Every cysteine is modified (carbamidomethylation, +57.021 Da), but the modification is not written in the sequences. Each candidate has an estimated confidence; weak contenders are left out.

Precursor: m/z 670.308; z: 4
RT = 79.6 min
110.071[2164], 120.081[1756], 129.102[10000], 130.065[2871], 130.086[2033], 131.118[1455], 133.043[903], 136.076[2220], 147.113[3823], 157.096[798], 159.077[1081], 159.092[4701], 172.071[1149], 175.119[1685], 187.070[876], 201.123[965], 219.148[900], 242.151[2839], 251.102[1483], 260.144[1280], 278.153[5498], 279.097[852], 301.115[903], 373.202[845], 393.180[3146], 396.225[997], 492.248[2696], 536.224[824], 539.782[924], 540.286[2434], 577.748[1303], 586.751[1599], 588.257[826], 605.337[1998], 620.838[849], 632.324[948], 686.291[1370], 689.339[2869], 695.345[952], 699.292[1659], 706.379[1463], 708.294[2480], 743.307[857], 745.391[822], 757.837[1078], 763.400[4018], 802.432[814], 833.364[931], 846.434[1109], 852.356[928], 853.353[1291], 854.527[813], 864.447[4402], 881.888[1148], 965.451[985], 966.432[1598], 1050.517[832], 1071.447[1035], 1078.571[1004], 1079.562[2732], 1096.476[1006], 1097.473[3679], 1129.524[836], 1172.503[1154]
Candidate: AKHTQESCETWGVNGETGTLVDMK
Match confidence: almost certain
Calculated mass: 2677.2112 Da | Bond coverage: 13 of 23 | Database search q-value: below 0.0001 | Protein: T-complex protein 1 subunit gamma (Cct3, P80318) | Residues: 468-491
Labelled peaks: y_1 at 147.113; y_2 at 278.153; y_3 at 393.180; y_4 at 492.248; y_5 at 605.337; y_6 at 706.379; y_7 at 763.400; y_8 at 864.447; y_10 at 1050.517; b_6 at 695.345; b_9 at 1071.447; b_9++ at 536.224; b_10 at 1172.503; b_10++ at 586.751; b_13++ at 757.837; y_1-H2O at 129.102; y_1-NH3 at 130.086; y_2-H2O at 260.144; y_7-H2O at 745.391; y_7-H2O++ at 373.202; y_8-H2O at 846.434; b_10-H2O++ at 577.748; b_12-H2O++ at 699.292; GV internal at 157.096; TG internal at 159.077; NG internal at 172.071; GE internal at 187.070; NGE internal at 301.115; imm H at 110.071; imm C(cam) at 133.043; imm W at 159.092

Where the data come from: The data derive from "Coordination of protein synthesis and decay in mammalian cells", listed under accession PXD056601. Sample source (organism): Mus musculus. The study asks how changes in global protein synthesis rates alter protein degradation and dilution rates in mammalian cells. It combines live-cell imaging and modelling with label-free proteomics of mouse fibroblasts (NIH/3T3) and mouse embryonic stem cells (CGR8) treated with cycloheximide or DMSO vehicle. The proteins underwent trypsin digestion. Spectra were recorded on Orbitrap Exploris 480 using HCD fragmentation.